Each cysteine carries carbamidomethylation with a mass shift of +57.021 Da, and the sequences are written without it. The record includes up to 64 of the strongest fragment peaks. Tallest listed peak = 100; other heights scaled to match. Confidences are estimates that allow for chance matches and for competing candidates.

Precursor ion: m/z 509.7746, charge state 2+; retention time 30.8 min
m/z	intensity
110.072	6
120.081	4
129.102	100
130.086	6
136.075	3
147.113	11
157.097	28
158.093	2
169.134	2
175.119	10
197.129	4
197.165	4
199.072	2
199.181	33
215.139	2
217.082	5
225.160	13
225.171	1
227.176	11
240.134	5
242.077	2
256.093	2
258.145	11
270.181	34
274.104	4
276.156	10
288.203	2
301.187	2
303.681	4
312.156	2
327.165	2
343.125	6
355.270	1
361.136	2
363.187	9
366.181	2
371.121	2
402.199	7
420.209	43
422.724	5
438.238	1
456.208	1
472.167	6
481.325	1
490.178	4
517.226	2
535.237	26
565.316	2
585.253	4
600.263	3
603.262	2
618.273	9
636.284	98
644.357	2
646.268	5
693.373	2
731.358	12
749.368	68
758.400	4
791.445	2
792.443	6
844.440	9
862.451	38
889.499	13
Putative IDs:
  GVLLTDGSEK, 99%
Modified residues: none
Elemental formula: C43H75N11O17
Theoretical neutral mass: 1017.5342 Da
Precursor mass error: +0.4 ppm
Order not fixed by the main ion series: G1-V2
Matched peaks: y1 = 147.113 | y2 = 276.156 | y3 = 363.187 | y4 = 420.209 | y5 = 535.237 | y6 = 636.284 | y7 = 749.368 | y8 = 862.451 | b2 = 157.097 | b3 = 270.181 | y1-NH3 = 130.086 | y2-H2O = 258.145 | y4-H2O = 402.199 | y5-H2O = 517.226 | y6-H2O = 618.273 | y7-H2O = 731.358 | y7-H2O^2 = 366.181 | y8-H2O = 844.440 | y8-H2O^2 = 422.724 | a2 = 129.102 | internal LT-H2O = 197.129 | internal TD-H2O = 199.072 | internal LL-CO = 199.181 | internal LT = 215.139 | internal TD = 217.082 | internal LL = 227.176 | internal TDG-H2O = 256.093 | internal TDG = 274.104 | internal TDGS = 361.136

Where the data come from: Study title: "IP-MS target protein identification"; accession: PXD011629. Sample details: material: SDS-PAGE gel band of immunoprecipitate; treatment: immunoprecipitation with monoclonal antibody; extract: antibody pull-down, in-gel digest. Protease for the digest: trypsin. Frag. method: HCD.